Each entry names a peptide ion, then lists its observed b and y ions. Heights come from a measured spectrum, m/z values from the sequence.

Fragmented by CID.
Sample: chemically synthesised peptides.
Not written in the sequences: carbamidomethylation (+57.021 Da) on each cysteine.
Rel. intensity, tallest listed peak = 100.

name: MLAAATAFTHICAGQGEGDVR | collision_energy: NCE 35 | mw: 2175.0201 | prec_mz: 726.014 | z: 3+
n | mass | RA [%] | assignment
:-: | :-: | :-: | :-:
1 | 223.622 | 1 | y4^2
2 | 245.132 | 21 | b2
3 | 274.187 | 20 | y2
4 | 288.143 | 1 | y5^2
5 | 316.169 | 27 | b3
6 | 316.654 | 27 | y6^2
7 | 380.683 | 2 | y7^2
8 | 387.206 | 17 | b4
9 | 389.214 | 2 | y3
10 | 409.194 | 4 | y8^2
11 | 444.712 | 3 | y9^2
12 | 446.236 | 10 | y4
13 | 458.243 | 21 | b5
14 | 508.255 | 6 | b10^2
15 | 524.727 | 6 | y10^2
16 | 559.291 | 12 | b6
17 | 564.797 | 3 | b11^2
18 | 575.278 | 7 | y5
19 | 581.269 | 6 | y11^2
20 | 630.328 | 15 | b7
21 | 632.300 | 38 | y6
22 | 644.812 | 31 | b12^2
23 | 649.799 | 27 | y12^2
24 | 680.331 | 19 | b13^2
25 | 700.323 | 33 | y13^2
26 | 708.842 | 12 | b14^2
27 | 760.358 | 8 | y7
28 | 772.871 | 45 | b15^2
29 | 773.857 | 58 | y14^2
30 | 777.396 | 6 | b8
31 | 801.382 | 11 | b16^2
32 | 809.376 | 48 | y15^2
33 | 817.380 | 25 | y8
34 | 865.903 | 16 | b17^2
35 | 878.444 | 7 | b9
36 | 888.417 | 24 | y9
37 | 895.418 | 100 | y17^2
38 | 951.927 | 11 | b19^2
39 | 1015.503 | 11 | b10
40 | 1048.448 | 12 | y10
41 | 1128.587 | 8 | b11
42 | 1161.532 | 2 | y11
43 | 1288.618 | 5 | b12
44 | 1298.591 | 1 | y12
45 | 1359.655 | 5 | b13
46 | 1399.638 | 1 | y13
47 | 1416.676 | 2 | b14
48 | 1544.735 | 1 | b15
49 | 1546.707 | 1 | y14
50 | 1617.744 | 1 | y15

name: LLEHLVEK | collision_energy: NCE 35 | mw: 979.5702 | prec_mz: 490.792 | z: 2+
n | mass | RA [%] | assignment
:-: | :-: | :-: | :-:
1 | 147.113 | 5 | y1
2 | 227.175 | 22 | b2
3 | 247.142 | 2 | b4^2
4 | 276.155 | 13 | y2
5 | 313.187 | 3 | y5^2
6 | 353.218 | 1 | b6^2
7 | 356.218 | 6 | b3
8 | 375.224 | 15 | y3
9 | 377.708 | 13 | y6^2
10 | 417.740 | 2 | b7^2
11 | 434.250 | 32 | y7^2
12 | 493.277 | 1 | b4
13 | 606.361 | 13 | b5
14 | 625.367 | 39 | y5
15 | 705.429 | 25 | b6
16 | 754.409 | 100 | y6
17 | 834.472 | 32 | b7
18 | 867.493 | 9 | y7

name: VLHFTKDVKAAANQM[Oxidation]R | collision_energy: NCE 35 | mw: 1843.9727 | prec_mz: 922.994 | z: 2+
n | mass | RA [%] | assignment
:-: | :-: | :-: | :-:
1 | 322.154 | 2 | y2
2 | 350.219 | 30 | b3
3 | 450.213 | 2 | y3
4 | 497.287 | 21 | b4
5 | 560.282 | 1 | y10^2
6 | 564.256 | 12 | y4
7 | 570.332 | 5 | b10^2
8 | 598.335 | 28 | b5
9 | 635.293 | 18 | y5
10 | 674.854 | 1 | y12^2
11 | 698.391 | 1 | b13^2
12 | 706.330 | 30 | y6
13 | 726.430 | 29 | b6
14 | 748.388 | 14 | y13^2
15 | 762.420 | 3 | b14^2
16 | 777.367 | 59 | y7
17 | 816.917 | 89 | y14^2
18 | 835.938 | 3 | b15^2
19 | 841.457 | 100 | b7
20 | 873.459 | 23 | y15^2
21 | 905.462 | 61 | y8
22 | 940.525 | 100 | b8
23 | 1004.531 | 86 | y9
24 | 1068.620 | 30 | b9
25 | 1119.557 | 67 | y10
26 | 1139.657 | 23 | b10
27 | 1210.694 | 25 | b11
28 | 1247.652 | 26 | y11
29 | 1281.731 | 18 | b12
30 | 1348.700 | 32 | y12
31 | 1395.774 | 6 | b13
32 | 1495.769 | 21 | y13
33 | 1523.833 | 4 | b14
34 | 1632.828 | 1 | y14
35 | 1670.868 | 3 | b15

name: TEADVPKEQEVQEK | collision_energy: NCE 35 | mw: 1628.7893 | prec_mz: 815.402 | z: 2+
n | mass | RA [%] | assignment
:-: | :-: | :-: | :-:
1 | 231.098 | 1 | b2
2 | 276.155 | 2 | y2
3 | 302.135 | 3 | b3
4 | 371.193 | 1 | b7^2
5 | 404.214 | 2 | y3
6 | 417.162 | 10 | b4
7 | 445.217 | 1 | y7^2
8 | 499.743 | 1 | b9^2
9 | 503.282 | 6 | y4
10 | 509.264 | 1 | y8^2
11 | 516.230 | 7 | b5
12 | 557.791 | 9 | y9^2
13 | 564.264 | 1 | b10^2
14 | 607.325 | 11 | y10^2
15 | 613.283 | 2 | b6
16 | 613.799 | 2 | b11^2
17 | 632.325 | 3 | y5
18 | 664.838 | 5 | y11^2
19 | 677.828 | 1 | b12^2
20 | 700.357 | 21 | y12^2
21 | 741.378 | 1 | b7
22 | 742.349 | 2 | b13^2
23 | 760.384 | 4 | y6
24 | 764.878 | 1 | y13^2
25 | 870.420 | 2 | b8
26 | 889.426 | 7 | y7
27 | 998.479 | 2 | b9
28 | 1017.521 | 4 | y8
29 | 1114.574 | 100 | y9
30 | 1127.521 | 4 | b10
31 | 1213.642 | 7 | y10
32 | 1226.590 | 3 | b11
33 | 1328.669 | 3 | y11
34 | 1354.649 | 2 | b12
35 | 1399.706 | 2 | y12
36 | 1483.691 | 2 | b13
37 | 1528.749 | 1 | y13

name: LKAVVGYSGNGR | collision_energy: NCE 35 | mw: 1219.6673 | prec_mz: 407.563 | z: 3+
n | mass | RA [%] | assignment
:-: | :-: | :-: | :-:
1 | 157.115 | 2 | b3^2
2 | 175.119 | 4 | y1
3 | 202.106 | 1 | y4^2
4 | 232.140 | 7 | y2
5 | 242.186 | 18 | b2
6 | 245.622 | 51 | y5^2
7 | 256.184 | 4 | b5^2
8 | 284.694 | 1 | b6^2
9 | 313.223 | 3 | b3
10 | 327.154 | 24 | y6^2
11 | 346.183 | 38 | y3
12 | 355.664 | 9 | y7^2
13 | 366.226 | 63 | b7^2
14 | 403.205 | 46 | y4
15 | 405.199 | 1 | y8^2
16 | 409.742 | 1 | b8^2
17 | 412.292 | 4 | b4
18 | 438.253 | 5 | b9^2
19 | 490.237 | 100 | y5
20 | 490.251 | 100 | y10^2
21 | 495.274 | 5 | b10^2
22 | 511.360 | 22 | b5
23 | 554.299 | 12 | y11^2
24 | 568.382 | 14 | b6
25 | 653.300 | 6 | y6
26 | 710.322 | 4 | y7
27 | 731.445 | 23 | b7
28 | 809.390 | 1 | y8
29 | 818.477 | 1 | b8
30 | 875.499 | 1 | b9
31 | 979.496 | 1 | y10

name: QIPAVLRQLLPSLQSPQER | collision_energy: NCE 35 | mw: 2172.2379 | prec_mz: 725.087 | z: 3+
n | mass | RA [%] | assignment
:-: | :-: | :-: | :-:
1 | 242.150 | 3 | b2
2 | 304.162 | 1 | y2
3 | 339.203 | 1 | b3
4 | 372.685 | 2 | y6^2
5 | 389.750 | 1 | b7^2
6 | 410.240 | 1 | b4
7 | 429.227 | 1 | y7^2
8 | 432.220 | 1 | y3
9 | 453.780 | 1 | b8^2
10 | 509.308 | 2 | b5
11 | 510.322 | 13 | b9^2
12 | 521.270 | 33 | y9^2
13 | 529.273 | 4 | y4
14 | 566.864 | 16 | b10^2
15 | 577.812 | 5 | y10^2
16 | 615.390 | 3 | b11^2
17 | 616.305 | 13 | y5
18 | 622.392 | 2 | b6
19 | 634.354 | 4 | y11^2
20 | 658.906 | 3 | b12^2
21 | 715.448 | 19 | b13^2
22 | 744.363 | 9 | y6
23 | 776.434 | 2 | y13^2
24 | 778.493 | 2 | b7
25 | 779.477 | 6 | b14^2
26 | 822.993 | 5 | b15^2
27 | 832.976 | 3 | y14^2
28 | 857.448 | 2 | y7
29 | 871.520 | 1 | b16^2
30 | 882.510 | 1 | y15^2
31 | 906.552 | 1 | b8
32 | 935.549 | 1 | b17^2
33 | 944.480 | 2 | y8
34 | 966.555 | 100 | y17^2
35 | 1000.070 | 1 | b18^2
36 | 1019.636 | 5 | b9
37 | 1023.097 | 1 | y18^2
38 | 1041.532 | 32 | y9
39 | 1132.720 | 14 | b10
40 | 1154.616 | 4 | y10
41 | 1229.773 | 1 | b11
42 | 1267.700 | 1 | y11
43 | 1316.805 | 1 | b12
44 | 1764.013 | 1 | y15

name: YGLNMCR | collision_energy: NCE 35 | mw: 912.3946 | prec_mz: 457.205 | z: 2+
n | mass | RA [%] | assignment
:-: | :-: | :-: | :-:
1 | 175.119 | 6 | y1
2 | 221.092 | 35 | b2
3 | 334.176 | 19 | b3
4 | 335.150 | 39 | y2
5 | 347.162 | 20 | y5^2
6 | 375.673 | 3 | y6^2
7 | 448.219 | 60 | b4
8 | 466.190 | 39 | y3
9 | 579.260 | 6 | b5
10 | 580.233 | 100 | y4
11 | 693.317 | 45 | y5
12 | 739.290 | 3 | b6
13 | 750.339 | 40 | y6

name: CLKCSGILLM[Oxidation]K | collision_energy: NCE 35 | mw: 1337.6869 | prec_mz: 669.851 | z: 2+
n | mass | RA [%] | assignment
:-: | :-: | :-: | :-:
1 | 274.122 | 23 | b2
2 | 294.148 | 29 | y2
3 | 317.204 | 1 | y5^2
4 | 325.143 | 6 | b5^2
5 | 345.715 | 10 | y6^2
6 | 389.231 | 7 | y7^2
7 | 402.217 | 21 | b3
8 | 407.232 | 52 | y3
9 | 410.196 | 23 | b7^2
10 | 469.246 | 16 | y8^2
11 | 520.316 | 52 | y4
12 | 523.280 | 50 | b9^2
13 | 533.293 | 66 | y9^2
14 | 562.248 | 36 | b4
15 | 596.798 | 49 | b10^2
16 | 633.400 | 70 | y5
17 | 649.280 | 55 | b5
18 | 690.422 | 21 | y6
19 | 777.454 | 38 | y7
20 | 819.385 | 33 | b7
21 | 932.469 | 58 | b8
22 | 937.485 | 100 | y8
23 | 1045.553 | 53 | b9
24 | 1065.579 | 44 | y9
25 | 1178.664 | 2 | y10
26 | 1192.589 | 53 | b10

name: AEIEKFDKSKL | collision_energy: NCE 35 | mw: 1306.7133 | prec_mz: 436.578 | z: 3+
n | mass | RA [%] | assignment
:-: | :-: | :-: | :-:
1 | 132.102 | 1 | y1
2 | 174.118 | 1 | y3^2
3 | 201.087 | 11 | b2
4 | 238.166 | 1 | y4^2
5 | 260.197 | 1 | y2
6 | 286.158 | 1 | b5^2
7 | 295.679 | 1 | y5^2
8 | 314.171 | 1 | b3
9 | 347.229 | 1 | y3
10 | 369.213 | 1 | y6^2
11 | 417.206 | 1 | b7^2
12 | 443.214 | 1 | b4
13 | 475.324 | 2 | y4
14 | 481.253 | 1 | b8^2
15 | 524.769 | 1 | b9^2
16 | 554.324 | 100 | y9^2
17 | 571.309 | 1 | b5
18 | 588.817 | 3 | b10^2
19 | 590.351 | 1 | y5
20 | 618.845 | 6 | y10^2
21 | 718.377 | 1 | b6
22 | 737.419 | 2 | y6
23 | 833.404 | 1 | b7
24 | 865.514 | 1 | y7
25 | 961.499 | 1 | b8
26 | 994.557 | 1 | y8
27 | 1048.531 | 1 | b9

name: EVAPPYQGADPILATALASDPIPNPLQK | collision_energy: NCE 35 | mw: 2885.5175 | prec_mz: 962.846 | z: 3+
n | mass | RA [%] | assignment
:-: | :-: | :-: | :-:
1 | 275.171 | 1 | y2
2 | 300.155 | 3 | b3
3 | 300.179 | 3 | y5^2
4 | 388.255 | 2 | y3
5 | 397.208 | 3 | b4
6 | 405.248 | 2 | y7^2
7 | 453.774 | 4 | y8^2
8 | 485.308 | 19 | y4
9 | 494.261 | 3 | b5
10 | 511.287 | 1 | y9^2
11 | 590.322 | 3 | y11^2
12 | 599.351 | 4 | y5
13 | 646.864 | 3 | y12^2
14 | 657.324 | 4 | b6
15 | 682.383 | 4 | y13^2
16 | 696.404 | 100 | y6
17 | 768.425 | 4 | y15^2
18 | 785.383 | 14 | b7
19 | 809.488 | 7 | y7
20 | 824.967 | 7 | y16^2
21 | 842.404 | 6 | b8
22 | 881.509 | 12 | y17^2
23 | 906.541 | 80 | y8
24 | 913.441 | 12 | b9
25 | 987.549 | 7 | y19^2
26 | 1021.568 | 32 | y9
27 | 1028.468 | 15 | b10
28 | 1051.578 | 7 | y21^2
29 | 1108.600 | 33 | y10
30 | 1115.608 | 6 | y22^2
31 | 1125.521 | 5 | b11
32 | 1179.637 | 22 | y11
33 | 1238.605 | 9 | b12
34 | 1245.666 | 6 | y24^2
35 | 1292.721 | 9 | y12
36 | 1329.710 | 7 | y26^2
37 | 1351.689 | 8 | b13
38 | 1363.758 | 4 | y13
39 | 1422.726 | 9 | b14
40 | 1464.806 | 1 | y14
41 | 1523.774 | 3 | b15
42 | 1535.843 | 2 | y15
43 | 1594.811 | 5 | b16
44 | 1648.927 | 1 | y16
45 | 1707.895 | 5 | b17
46 | 1762.011 | 1 | y17
47 | 1778.932 | 5 | b18
48 | 1865.964 | 2 | b19
49 | 1980.991 | 9 | b20